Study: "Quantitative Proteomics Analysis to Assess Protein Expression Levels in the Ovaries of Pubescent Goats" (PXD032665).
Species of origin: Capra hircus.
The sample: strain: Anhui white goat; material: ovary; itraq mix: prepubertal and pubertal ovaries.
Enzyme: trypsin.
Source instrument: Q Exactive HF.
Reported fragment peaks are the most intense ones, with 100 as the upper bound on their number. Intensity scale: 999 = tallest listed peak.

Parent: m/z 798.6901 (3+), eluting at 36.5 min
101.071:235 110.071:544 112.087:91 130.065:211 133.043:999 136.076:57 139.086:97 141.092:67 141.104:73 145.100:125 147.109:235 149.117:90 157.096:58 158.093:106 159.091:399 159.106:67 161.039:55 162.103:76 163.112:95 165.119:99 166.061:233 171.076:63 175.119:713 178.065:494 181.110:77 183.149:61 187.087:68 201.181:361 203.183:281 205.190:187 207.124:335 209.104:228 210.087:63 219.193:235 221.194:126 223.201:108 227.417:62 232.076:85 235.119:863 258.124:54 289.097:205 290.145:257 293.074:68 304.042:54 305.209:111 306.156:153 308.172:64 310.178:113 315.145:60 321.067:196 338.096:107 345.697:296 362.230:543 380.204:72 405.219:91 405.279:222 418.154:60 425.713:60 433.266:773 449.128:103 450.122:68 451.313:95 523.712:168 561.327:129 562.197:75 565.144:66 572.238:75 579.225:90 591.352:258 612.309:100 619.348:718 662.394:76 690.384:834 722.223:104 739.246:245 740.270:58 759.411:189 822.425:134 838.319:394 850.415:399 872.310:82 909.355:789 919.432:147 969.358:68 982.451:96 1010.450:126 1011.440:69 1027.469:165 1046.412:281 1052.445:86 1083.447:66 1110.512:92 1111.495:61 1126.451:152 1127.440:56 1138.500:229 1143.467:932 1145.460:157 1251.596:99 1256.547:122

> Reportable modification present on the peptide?
Yes. To be listed: an iTRAQ 8-plex tag on the N-terminus, carbamidomethylation on C5, carbamidomethylation on C6, carbamidomethylation on C13 and carbamidomethylation on C14.

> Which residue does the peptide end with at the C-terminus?
Arginine, R.

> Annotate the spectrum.
y1 +R at 175.119, y2 +D at 290.145, y4 +C[+57.0215]E at 579.225, y5 +C[+57.0215] at 739.246, y6 +V at 838.319, y7 +A at 909.355, y8 +H at 1046.412, y8(2+) at 523.712, y9 +P at 1143.467, y9(2+) at 572.238, y10 +L at 1256.547, b1 +[+304.2054]-G at 362.230, b2 +A at 433.266, b3 +W at 619.348, b4 +A at 690.384, b5 +C[+57.0215] at 850.415, b6 +C[+57.0215] at 1010.450, b7 +Q at 1138.500, b8 +L at 1251.596, y1-17 at 158.093, y4-17 at 562.197, y5-17 at 722.223, y9-17 at 1126.451, a2 at 405.279, a3 at 591.352, a4 at 662.394, a5 at 822.425, a6 at 982.451, a7 at 1110.512, int. HA-28 at 181.110, int. PH-28 at 207.124, int. HA at 209.104, int. AC[+57.0215] at 232.076, int. PH at 235.119, int. AW at 258.124, int. C[+57.0215]Q at 289.097, int. C[+57.0215]C[+57.0215]-28 at 293.074, int. PHA at 306.156, int. HAV at 308.172, int. C[+57.0215]C[+57.0215] at 321.067, int. WAC[+57.0215] at 418.154, int. C[+57.0215]C[+57.0215]Q at 449.128, Q immonium at 101.071, H immonium at 110.071, R-17 immonium at 112.087, C(cam) immonium at 133.043, W immonium at 159.091, intact tag at 305.209

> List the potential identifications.
* [+304.2054]-GAWAC[+57.0215]C[+57.0215]QLPHAVC[+57.0215]C[+57.0215]EDR [secure]

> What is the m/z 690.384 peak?
Ion: b4. m/z: 690.384. Corresponds to the first 4 residues (GAWA), charge 1+.